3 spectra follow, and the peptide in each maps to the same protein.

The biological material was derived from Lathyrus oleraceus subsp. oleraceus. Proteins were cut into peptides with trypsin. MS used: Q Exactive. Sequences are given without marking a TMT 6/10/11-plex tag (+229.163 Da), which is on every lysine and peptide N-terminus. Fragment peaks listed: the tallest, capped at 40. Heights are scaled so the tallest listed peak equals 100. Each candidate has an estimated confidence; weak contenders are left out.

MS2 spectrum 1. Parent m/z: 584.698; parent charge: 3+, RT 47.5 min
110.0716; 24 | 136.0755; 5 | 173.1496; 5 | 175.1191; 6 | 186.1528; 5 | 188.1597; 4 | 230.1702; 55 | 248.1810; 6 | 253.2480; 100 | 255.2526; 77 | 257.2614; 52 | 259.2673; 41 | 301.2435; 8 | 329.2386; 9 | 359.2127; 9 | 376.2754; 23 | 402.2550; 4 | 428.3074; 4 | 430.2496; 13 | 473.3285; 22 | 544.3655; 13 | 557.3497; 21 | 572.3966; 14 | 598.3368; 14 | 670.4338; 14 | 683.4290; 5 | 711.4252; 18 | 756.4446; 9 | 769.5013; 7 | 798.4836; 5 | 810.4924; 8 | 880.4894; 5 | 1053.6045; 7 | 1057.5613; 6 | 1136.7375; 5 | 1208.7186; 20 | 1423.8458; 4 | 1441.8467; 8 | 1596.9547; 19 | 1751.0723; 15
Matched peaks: 376.2754 y1, 473.3285 y2, 544.3655 y3, 756.4446 y5, 1423.8458 y11, 329.2386 b1, 428.3074 b2, 557.3497 b3, 670.4338 b4, 769.5013 b5, 1208.7186 b9, 301.2435 a1, 230.1702 tag ion
Best candidate: VVEIVARPDAPK
Confidence in the match: high, 99%

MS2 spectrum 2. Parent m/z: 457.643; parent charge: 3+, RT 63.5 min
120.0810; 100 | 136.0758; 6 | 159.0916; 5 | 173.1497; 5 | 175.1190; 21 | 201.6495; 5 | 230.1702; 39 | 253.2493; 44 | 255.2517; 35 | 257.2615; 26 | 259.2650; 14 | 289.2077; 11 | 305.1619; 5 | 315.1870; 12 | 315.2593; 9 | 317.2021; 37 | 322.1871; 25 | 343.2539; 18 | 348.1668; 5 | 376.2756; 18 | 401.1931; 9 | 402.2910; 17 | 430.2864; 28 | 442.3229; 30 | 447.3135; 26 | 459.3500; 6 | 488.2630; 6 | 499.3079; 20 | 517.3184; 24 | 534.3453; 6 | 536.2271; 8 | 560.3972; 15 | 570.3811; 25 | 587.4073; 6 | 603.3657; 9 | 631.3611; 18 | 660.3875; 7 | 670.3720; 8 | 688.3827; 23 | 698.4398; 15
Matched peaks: 376.2756 y1, 447.3135 y2, 560.3972 y3, 343.2539 b1, 442.3229 b2, 570.3811 b3, 698.4398 b4, 430.2864 y2-NH3, 315.2593 a1, 230.1702 tag ion
Best candidate: IVQQLLAK
Confidence in the match: high, 99%

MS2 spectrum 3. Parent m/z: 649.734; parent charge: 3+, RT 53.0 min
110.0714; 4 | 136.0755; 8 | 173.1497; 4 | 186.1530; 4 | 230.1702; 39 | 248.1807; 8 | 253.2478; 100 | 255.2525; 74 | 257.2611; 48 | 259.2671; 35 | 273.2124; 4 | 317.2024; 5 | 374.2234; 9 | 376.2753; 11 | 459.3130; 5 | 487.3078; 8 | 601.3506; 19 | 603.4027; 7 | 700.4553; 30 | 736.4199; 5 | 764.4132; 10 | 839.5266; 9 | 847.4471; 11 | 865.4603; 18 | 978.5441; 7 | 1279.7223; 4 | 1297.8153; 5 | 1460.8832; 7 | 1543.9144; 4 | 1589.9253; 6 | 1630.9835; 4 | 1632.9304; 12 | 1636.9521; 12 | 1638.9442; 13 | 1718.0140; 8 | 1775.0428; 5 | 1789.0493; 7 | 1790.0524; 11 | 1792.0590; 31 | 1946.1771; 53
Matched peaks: 376.2753 y1, 603.4027 y4, 700.4553 y5, 1460.8832 y11, 1630.9835 y13, 317.2024 b1, 374.2234 b2, 487.3078 b3, 601.3506 b4, 764.4132 b5, 865.4603 b6, 978.5441 b7, 839.5266 y6-NH3, 847.4471 b6-H2O, 459.3130 a3, 736.4199 a5, 136.0755 immonium Y, 230.1702 tag ion
Best candidate: SGINYTIIRPGGLK
Confidence in the match: high, 99%

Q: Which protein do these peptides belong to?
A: NAD(P)-binding domain-containing protein (KIW84_041239, A0A9D4X7J3, Pisum sativum).

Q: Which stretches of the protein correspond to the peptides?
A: IVQQLLAK (72-79), SGINYTIIRPGGLK (211-224), VVEIVARPDAPK (267-278).

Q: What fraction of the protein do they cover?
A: Covered: 34 of 291 residues = 12%.